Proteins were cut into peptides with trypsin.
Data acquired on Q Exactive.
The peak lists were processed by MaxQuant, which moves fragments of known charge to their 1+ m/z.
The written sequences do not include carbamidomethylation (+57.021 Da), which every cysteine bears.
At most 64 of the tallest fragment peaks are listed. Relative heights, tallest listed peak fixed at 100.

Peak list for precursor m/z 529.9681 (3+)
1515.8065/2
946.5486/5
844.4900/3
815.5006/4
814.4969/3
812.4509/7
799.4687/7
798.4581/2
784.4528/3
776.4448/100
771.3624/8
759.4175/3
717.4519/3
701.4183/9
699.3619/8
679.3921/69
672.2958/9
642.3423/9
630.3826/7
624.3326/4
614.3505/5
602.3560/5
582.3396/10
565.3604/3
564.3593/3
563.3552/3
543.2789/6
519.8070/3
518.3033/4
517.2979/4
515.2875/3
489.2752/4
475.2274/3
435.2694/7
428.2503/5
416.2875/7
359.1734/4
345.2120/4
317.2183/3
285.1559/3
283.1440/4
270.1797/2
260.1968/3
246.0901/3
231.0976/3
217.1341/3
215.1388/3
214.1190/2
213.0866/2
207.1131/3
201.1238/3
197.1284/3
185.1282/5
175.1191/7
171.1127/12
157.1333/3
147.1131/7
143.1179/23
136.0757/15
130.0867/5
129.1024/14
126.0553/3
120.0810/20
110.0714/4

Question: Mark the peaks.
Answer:
120.0810: immonium F
143.1179: a2
171.1127: b2
175.1191: y1
270.1797: b3
428.2503: KEGI internal
435.2694: y3
582.3396: y4
614.3505: a6
624.3326: b6-H2O
642.3423: b6
679.3921: y5
699.3619: b7
759.4175: y6-NH3
776.4448: y6
784.4528: a8
812.4509: b8
946.5486: y8

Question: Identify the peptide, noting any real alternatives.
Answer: AVVDKEGIPPFFIR 99%

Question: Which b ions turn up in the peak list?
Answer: b2, b3, b6, b7 and b8.

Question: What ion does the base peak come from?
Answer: m/z 776.4448 is labelled y6, which refers to the last 6 residues (PPFFIR), charge 1+.